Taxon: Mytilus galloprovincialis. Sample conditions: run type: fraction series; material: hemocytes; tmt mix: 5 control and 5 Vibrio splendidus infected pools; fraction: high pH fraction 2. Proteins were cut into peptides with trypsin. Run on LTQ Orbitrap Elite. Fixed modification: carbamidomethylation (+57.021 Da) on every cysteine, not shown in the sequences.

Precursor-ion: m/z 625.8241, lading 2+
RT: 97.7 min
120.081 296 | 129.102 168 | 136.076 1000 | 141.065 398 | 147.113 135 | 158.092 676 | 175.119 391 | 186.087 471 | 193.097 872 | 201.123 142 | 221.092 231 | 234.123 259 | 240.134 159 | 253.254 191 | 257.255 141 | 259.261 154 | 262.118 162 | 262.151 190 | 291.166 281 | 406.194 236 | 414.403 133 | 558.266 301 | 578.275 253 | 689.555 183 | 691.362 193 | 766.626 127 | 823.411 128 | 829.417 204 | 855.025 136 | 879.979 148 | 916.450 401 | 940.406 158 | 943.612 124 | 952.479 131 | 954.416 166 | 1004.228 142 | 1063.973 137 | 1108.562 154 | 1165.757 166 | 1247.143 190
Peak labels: 120.081 -> Imm-F; 129.102 -> y1-H2O+; 147.113 -> y1+; 158.092 -> a2+; 186.087 -> b2+; 291.166 -> y3+; 406.194 -> y4+; 578.275 -> y6+; 691.362 -> y7+; 952.479 -> y9+
Proposed sequence: NAINFLTADGSK
Confidence in the match: almost certain
Also possible: none in contention
Modifications: none
Calculated mass: 1249.6303 Da
Bond coverage: 7 of 11
Protein match: Endoplasmic reticulum resident protein 44 (MGAL_10B003642, A0A8B6H228)
Residues: 291-302
Organism: Mytilus galloprovincialis